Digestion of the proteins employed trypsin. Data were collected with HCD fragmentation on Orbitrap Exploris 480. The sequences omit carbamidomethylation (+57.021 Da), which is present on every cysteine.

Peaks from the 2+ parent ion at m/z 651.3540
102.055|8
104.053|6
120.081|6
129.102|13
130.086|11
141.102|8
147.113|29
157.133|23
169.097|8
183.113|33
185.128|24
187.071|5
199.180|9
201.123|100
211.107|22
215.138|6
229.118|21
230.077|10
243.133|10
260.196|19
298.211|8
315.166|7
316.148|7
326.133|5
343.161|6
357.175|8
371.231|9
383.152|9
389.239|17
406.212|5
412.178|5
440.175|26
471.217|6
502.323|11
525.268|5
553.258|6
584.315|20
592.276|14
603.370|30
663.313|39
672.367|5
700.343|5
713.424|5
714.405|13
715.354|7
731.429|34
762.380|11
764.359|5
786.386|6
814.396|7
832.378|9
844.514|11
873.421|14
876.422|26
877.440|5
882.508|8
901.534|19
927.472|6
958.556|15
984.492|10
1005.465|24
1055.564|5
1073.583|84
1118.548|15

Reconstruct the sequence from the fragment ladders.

Precursor at m/z 651.3540 and 2+, hence neutral mass 1300.693 Da.

y series read C-terminus first; origin at water plus a proton (19.018):
y1 147.113: +128.095 = K
y2 260.196: +113.083 = L/I
y3 389.239: +129.043 = E
y4 502.323: +113.084 = L/I
y5 603.370: +101.047 = T
y6 731.429: +128.059 = Q
y7 844.514: +113.085 = L/I
y8 901.534: +57.020 = G
y9 958.556: +57.022 = G
y10 1073.583: +115.027 = D
Interval from the last y ion to the full peptide (MH+): 228.12 = a gap that could be D + L/I, or E + V

So far the sequence reads [228.12]DGGLQTLELK, with masses in place of the unread parts. Any L could be I.

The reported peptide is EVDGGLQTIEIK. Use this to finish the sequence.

EV accounts for the 228.12 gap (calc. 228.111).
Total: 1300.687 Da calculated, 1300.693 Da from the precursor.

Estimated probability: 99%
Fragment matches: {"a1": 102.055, "y1-H2O": 129.102, "y1-NH3": 130.086, "y1": 147.113, "a2": 201.123, "b2-H2O": 211.107, "internal-TI": 215.138, "b2": 229.118, "internal-DGG": 230.077, "internal-IE": 243.133, "y2": 260.196, "a3": 316.148, "b3-H2O": 326.133, "internal-DGGL": 343.161, "y3-H2O": 371.231, "b4-H2O": 383.152, "y3": 389.239, "b5-H2O": 440.175, "y4": 502.323, "b6-H2O": 553.258, "y5": 603.370, "y6-H2O": 713.424, "y6-NH3": 714.405, "y6": 731.429, "y7": 844.514, "y8": 901.534, "y9": 958.556, "y10-H2O": 1055.564, "y10": 1073.583}
Further peaks fit a co-eluting peptide: ALLENVAGEMGAK/2 at m/z 651.84, with b2 185.128, b3 298.211, y4 406.212, y6 592.276, y7 663.313, y8 762.380, y9 876.422, y10 1005.465, y11 1118.548